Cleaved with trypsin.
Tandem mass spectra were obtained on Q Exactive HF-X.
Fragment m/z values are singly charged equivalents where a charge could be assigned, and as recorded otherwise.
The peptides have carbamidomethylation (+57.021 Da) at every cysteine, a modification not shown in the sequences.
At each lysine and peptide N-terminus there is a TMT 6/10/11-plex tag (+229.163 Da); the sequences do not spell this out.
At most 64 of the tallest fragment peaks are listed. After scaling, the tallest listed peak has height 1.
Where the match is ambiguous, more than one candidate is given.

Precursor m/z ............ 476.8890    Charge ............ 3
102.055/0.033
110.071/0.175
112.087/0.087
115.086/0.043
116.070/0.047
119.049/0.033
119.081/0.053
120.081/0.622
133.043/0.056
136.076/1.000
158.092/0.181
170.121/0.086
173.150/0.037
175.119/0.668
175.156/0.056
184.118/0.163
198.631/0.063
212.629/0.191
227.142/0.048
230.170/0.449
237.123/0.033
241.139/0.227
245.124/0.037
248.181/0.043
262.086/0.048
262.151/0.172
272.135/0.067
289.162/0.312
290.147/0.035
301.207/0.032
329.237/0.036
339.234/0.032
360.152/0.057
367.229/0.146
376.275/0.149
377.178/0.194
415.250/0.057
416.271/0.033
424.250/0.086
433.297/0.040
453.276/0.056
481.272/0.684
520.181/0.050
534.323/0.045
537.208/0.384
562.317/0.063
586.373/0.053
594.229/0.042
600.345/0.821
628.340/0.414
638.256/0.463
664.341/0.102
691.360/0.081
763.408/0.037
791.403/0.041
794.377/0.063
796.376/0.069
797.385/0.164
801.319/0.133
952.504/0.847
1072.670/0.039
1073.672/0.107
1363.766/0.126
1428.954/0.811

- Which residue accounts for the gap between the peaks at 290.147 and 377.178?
  That is a gap of 87.031, so it matches serine (S) (residue mass 87.032).

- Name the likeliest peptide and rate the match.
  1) HGGFYTCSDR (high, 99%)

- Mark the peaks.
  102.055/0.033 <?>
110.071/0.175 <imm(H)>
112.087/0.087 <imm(R-NH3)>
115.086/0.043 <?>
116.070/0.047 <?>
119.049/0.033 <?>
119.081/0.053 <?>
120.081/0.622 <imm(F)>
133.043/0.056 <imm(C(cam))>
136.076/1.000 <imm(Y)>
158.092/0.181 <y1-NH3>
170.121/0.086 <?>
173.150/0.037 <?>
175.119/0.668 <y1>
175.156/0.056 <?>
184.118/0.163 <b1(2+)>
198.631/0.063 <?>
212.629/0.191 <b2(2+)>
227.142/0.048 <?>
230.170/0.449 <whole tag>
237.123/0.033 <?>
241.139/0.227 <b3(2+)>
245.124/0.037 <?>
248.181/0.043 <?>
262.086/0.048 <int(TC)>
262.151/0.172 <?>
272.135/0.067 <y2-H2O>
289.162/0.312 <?>
290.147/0.035 <y2>
301.207/0.032 <?>
329.237/0.036 <?>
339.234/0.032 <a1>
360.152/0.057 <y3-NH3>
367.229/0.146 <b1>
376.275/0.149 <?>
377.178/0.194 <y3>
415.250/0.057 <?>
416.271/0.033 <?>
424.250/0.086 <b2>
433.297/0.040 <?>
453.276/0.056 <a3>
481.272/0.684 <b3>
520.181/0.050 <y4-NH3>
534.323/0.045 <?>
537.208/0.384 <y4>
562.317/0.063 <?>
586.373/0.053 <?>
594.229/0.042 <?>
600.345/0.821 <a4>
628.340/0.414 <b4>
638.256/0.463 <y5>
664.341/0.102 <?>
691.360/0.081 <?>
763.408/0.037 <a5>
791.403/0.041 <b5>
794.377/0.063 <?>
796.376/0.069 <?>
797.385/0.164 <?>
801.319/0.133 <y6>
952.504/0.847 <?>
1072.670/0.039 <?>
1073.672/0.107 <?>
1363.766/0.126 <?>
1428.954/0.811 <?>

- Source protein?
  Plasma alpha-L-fucosidase (FUCA2, Q9BTY2), residues 271 to 280.

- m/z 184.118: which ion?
  At m/z 184.118: b1(2+), corresponding to the first residue (H), charge 2+.